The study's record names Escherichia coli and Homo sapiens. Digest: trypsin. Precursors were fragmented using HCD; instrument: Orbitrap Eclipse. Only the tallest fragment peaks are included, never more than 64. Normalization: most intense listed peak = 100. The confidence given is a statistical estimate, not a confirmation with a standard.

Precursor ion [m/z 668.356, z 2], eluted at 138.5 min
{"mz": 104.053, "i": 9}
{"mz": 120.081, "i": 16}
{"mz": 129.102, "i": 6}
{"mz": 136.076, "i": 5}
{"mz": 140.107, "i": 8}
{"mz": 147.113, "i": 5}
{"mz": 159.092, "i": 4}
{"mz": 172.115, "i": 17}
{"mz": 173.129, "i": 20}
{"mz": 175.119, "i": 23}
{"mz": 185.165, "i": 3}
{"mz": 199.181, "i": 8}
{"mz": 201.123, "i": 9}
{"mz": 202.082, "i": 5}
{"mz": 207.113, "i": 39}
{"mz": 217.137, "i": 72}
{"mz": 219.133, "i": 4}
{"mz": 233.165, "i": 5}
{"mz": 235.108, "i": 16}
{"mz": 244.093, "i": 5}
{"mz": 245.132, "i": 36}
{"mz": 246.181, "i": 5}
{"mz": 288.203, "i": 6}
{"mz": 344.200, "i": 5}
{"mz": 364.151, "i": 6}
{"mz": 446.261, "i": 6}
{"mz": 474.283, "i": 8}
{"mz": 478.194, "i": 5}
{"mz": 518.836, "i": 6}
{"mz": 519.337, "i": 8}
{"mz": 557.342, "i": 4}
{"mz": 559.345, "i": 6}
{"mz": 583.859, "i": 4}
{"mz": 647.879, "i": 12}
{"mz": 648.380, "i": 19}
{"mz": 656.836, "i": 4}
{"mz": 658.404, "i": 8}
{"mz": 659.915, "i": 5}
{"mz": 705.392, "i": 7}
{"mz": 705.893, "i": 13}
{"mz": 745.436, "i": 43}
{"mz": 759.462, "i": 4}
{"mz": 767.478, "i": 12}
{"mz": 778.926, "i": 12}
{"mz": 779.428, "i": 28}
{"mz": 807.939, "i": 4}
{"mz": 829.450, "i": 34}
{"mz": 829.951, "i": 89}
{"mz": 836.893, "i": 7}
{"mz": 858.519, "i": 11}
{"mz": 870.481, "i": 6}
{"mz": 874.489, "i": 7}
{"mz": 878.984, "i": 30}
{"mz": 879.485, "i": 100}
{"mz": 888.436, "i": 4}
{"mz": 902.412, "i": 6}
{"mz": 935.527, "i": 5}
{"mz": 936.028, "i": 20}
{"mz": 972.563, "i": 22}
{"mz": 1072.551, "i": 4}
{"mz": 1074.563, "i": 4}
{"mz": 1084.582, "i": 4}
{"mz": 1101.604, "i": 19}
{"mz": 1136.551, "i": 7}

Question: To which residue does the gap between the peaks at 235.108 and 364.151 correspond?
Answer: For a gap of 129.043, the match is glutamate (E), with residue mass 129.043.

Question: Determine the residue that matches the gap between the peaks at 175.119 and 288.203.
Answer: The peaks are 113.084 apart, matching leucine or isoleucine (L/I) with residue mass 113.084.

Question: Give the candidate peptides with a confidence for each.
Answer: SFENISK[+56.0262]WLR
Match confidence: 90%

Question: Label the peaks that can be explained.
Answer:
y5	745.436
a2	207.113
y1	175.119
y7	972.563
y8	1101.604
b2	235.108
imm(F)	120.081
y6	858.519
y4	658.404
y3	474.283
y2	288.203
b3	364.151
b4	478.194
imm(W)	159.092
y8-NH3	1084.582

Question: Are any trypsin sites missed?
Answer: No.

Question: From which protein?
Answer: Ras-related protein Rab-10 (RAB10, P61026, Homo sapiens), residues 96 to 105.

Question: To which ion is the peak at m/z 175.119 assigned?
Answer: The peak at m/z 175.119 comes from y1, that is, the last residue (R), charge 1+.

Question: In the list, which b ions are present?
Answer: b2, b3 and b4.